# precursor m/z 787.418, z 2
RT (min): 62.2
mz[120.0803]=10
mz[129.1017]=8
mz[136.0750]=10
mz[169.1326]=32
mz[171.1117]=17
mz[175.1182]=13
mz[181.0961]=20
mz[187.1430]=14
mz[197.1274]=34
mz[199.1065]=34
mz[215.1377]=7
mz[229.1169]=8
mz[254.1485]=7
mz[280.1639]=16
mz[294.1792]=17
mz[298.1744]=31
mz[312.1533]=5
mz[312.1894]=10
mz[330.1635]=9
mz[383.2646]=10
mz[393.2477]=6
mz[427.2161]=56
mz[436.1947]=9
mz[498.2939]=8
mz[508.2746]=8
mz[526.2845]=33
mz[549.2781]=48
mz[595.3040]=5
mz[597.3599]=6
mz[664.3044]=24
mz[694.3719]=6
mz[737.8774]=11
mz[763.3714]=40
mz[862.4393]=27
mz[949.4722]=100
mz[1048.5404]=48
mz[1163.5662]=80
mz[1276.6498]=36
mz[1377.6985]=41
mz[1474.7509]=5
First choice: VPTIDVSVVDLTC(+57.02)R [99%]
Modified residues: carbamidomethylation on C13
Monoisotopic mass: 1572.8181 Da
Share of listed intensity explained: 93%
Cleavages seen: 12 of 13
Protein match: Triosephosphate isomerase/glyceraldehyde-3-phosphate dehydrogenase (TPI-GapC3, Q9LE93)
Location: 514-527
Species: Phaeodactylum tricornutum
Peaks accounted for: [(175.1182, "y(1)"), (436.1947, "y(3)"), (549.2781, "y(4)"), (664.3044, "y(5)"), (763.3714, "y(6)"), (862.4393, "y(7)"), (949.4722, "y(8)"), (1048.5404, "y(9)"), (1163.5662, "y(10)"), (1276.6498, "y(11)"), (1377.6985, "y(12)"), (1474.7509, "y(13)"), (737.8774, "y(13)++"), (197.1274, "b(2)"), (298.1744, "b(3)"), (526.2845, "b(5)"), (280.1639, "b(3)-H2O"), (393.2477, "b(4)-H2O"), (508.2746, "b(5)-H2O"), (694.3719, "b(7)-H2O"), (169.1326, "a(2)"), (171.1117, "internal PT-CO"), (181.0961, "internal PT-H2O"), (187.1430, "internal TI-CO"), (199.1065, "internal PT"), (215.1377, "internal TI"), (229.1169, "internal ID"), (294.1792, "internal PTI-H2O"), (312.1533, "internal TID-H2O"), (312.1894, "internal PTI"), (330.1635, "internal TID"), (427.2161, "internal PTID")]

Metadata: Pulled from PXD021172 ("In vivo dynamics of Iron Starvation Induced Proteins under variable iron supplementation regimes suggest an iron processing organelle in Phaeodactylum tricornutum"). Sampled organism(s): Phaeodactylum tricornutum. Experimental condition: material: cells. The digesting enzyme was trypsin. Source instrument: Q Exactive Plus.